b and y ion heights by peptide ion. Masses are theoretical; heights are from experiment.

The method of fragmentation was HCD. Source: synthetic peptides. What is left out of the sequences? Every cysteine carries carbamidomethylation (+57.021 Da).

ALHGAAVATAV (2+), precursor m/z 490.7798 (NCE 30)
118.086 [55] y1; 185.128 [1] b2; 189.123 [94] y2; 290.171 [12] y3; 310.679 [11] b7++; 322.187 [20] b3
346.198 [10] b8++; 361.208 [5] y4; 379.209 [7] b4; 396.722 [19] b9++; 432.240 [3] b10++; 450.246 [24] b5
521.283 [59] b6; 602.351 [5] y7; 620.352 [100] b7; 691.389 [88] b8; 792.436 [50] b9; 863.473 [15] b10

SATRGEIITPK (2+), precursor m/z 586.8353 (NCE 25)
147.113 [5] y1; 244.166 [100] y2; 345.213 [20] y3; 416.225 [2] b4; 458.297 [2] y4; 465.256 [6] b9++
513.783 [2] b10++; 571.381 [4] y5; 602.289 [6] b6; 715.373 [8] b7; 757.445 [2] y7; 828.457 [21] b8
929.505 [81] b9

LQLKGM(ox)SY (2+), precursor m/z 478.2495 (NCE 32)
182.081 [40] y1; 242.150 [74] b2; 269.113 [26] y2; 355.234 [8] b3; 416.149 [4] y3; 473.170 [7] y4
540.350 [2] b5; 601.265 [36] y5; 687.386 [7] b6; 714.349 [100] y6; 774.418 [7] b7; 842.408 [18] y7

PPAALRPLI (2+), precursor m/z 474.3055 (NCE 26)
132.102 [2] y1; 195.113 [3] b2; 266.150 [2] b3; 337.187 [1] b4; 342.239 [2] y3; 408.758 [3] b8++
425.779 [100] y8++; 498.340 [2] y4; 606.372 [1] b6; 611.424 [3] y5; 682.461 [9] y6; 753.498 [14] y7
850.551 [27] y8

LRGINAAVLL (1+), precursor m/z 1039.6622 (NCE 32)
270.192 [13] b2; 327.214 [2] b3; 440.298 [2] b4; 554.341 [10] b5; 625.378 [11] b6; 696.415 [10] b7
795.484 [13] b8; 908.568 [21] b9; 926.578 [100] y9

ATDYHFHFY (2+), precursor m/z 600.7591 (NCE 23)
173.092 [20] b2; 182.081 [34] y1; 288.119 [20] b3; 329.150 [62] y2; 375.672 [4] y5++; 436.688 [45] b7++
451.182 [5] b4; 457.203 [29] y6++; 466.208 [21] y3; 510.222 [100] b8++; 514.717 [58] y7++; 565.241 [54] y8++
588.241 [23] b5; 613.277 [38] y4; 735.310 [14] b6; 750.336 [35] y5; 872.369 [88] b7; 913.399 [24] y6
1019.437 [10] b8; 1028.426 [42] y7

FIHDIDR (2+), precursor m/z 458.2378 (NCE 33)
175.119 [24] y1; 261.160 [1] b2; 290.146 [3] y2; 328.162 [100] y5++; 384.704 [7] y6++; 398.219 [6] b3
403.230 [26] y3; 518.257 [58] y4; 655.316 [66] y5; 768.400 [5] y6

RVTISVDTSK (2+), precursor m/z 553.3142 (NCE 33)
147.113 [39] y1; 234.145 [42] y2; 256.177 [2] b2; 279.174 [1] b5++; 335.193 [38] y3; 357.224 [4] b3
386.222 [1] b7++; 436.745 [2] b8++; 450.219 [11] y4; 470.309 [11] b4; 549.288 [2] y5; 557.341 [24] b5
636.320 [4] y6; 656.409 [22] b6; 749.404 [1] y7; 771.436 [100] b7; 850.452 [3] y8; 872.484 [17] b8
949.520 [2] y9; 959.516 [14] b9

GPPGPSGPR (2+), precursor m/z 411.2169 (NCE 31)
155.081 [23] b2; 175.119 [4] y1; 252.134 [2] b3; 257.143 [2] y5++; 309.156 [3] b4; 334.180 [5] y7++
382.706 [6] y8++; 513.278 [13] y5; 570.299 [17] y6; 667.352 [100] y7

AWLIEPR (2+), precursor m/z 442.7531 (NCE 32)
175.119 [8] y1; 258.124 [50] b2; 272.172 [69] y2; 371.208 [3] b3; 401.214 [9] y3; 514.298 [45] y4
627.382 [100] y5; 813.462 [1] y6

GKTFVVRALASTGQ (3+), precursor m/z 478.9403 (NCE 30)
147.076 [100] y1; 186.124 [60] b2; 204.098 [53] y2; 287.171 [15] b3; 305.146 [6] y3; 392.178 [2] y4
394.742 [2] b7++; 430.261 [10] b8++; 434.240 [7] b4; 486.803 [25] b9++; 522.322 [32] b10++; 533.308 [6] b5
565.838 [22] b11++; 616.362 [8] b12++; 632.377 [2] b6; 644.872 [14] b13++; 788.478 [5] b7; 859.515 [8] b8
972.599 [4] b9; 1001.574 [2] y10; 1043.636 [6] b10; 1130.668 [3] b11

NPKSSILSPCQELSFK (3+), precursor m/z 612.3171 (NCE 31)
147.113 [32] y1; 212.103 [9] b2; 214.119 [3] b4++; 294.181 [12] y2; 314.177 [2] b6++; 340.198 [3] b3
370.719 [2] b7++; 381.213 [21] y3; 414.235 [7] b8++; 427.230 [7] b4; 456.218 [5] y7++; 494.297 [12] y4
504.745 [100] y8++; 514.262 [9] b5; 548.261 [15] y9++; 623.340 [15] y5; 627.346 [42] b6; 661.345 [3] y11++
704.861 [5] y12++; 740.430 [22] b7; 751.398 [30] y6; 827.462 [20] b8; 844.919 [7] b15++; 911.429 [34] y7
1008.482 [66] y8; 1095.514 [14] y9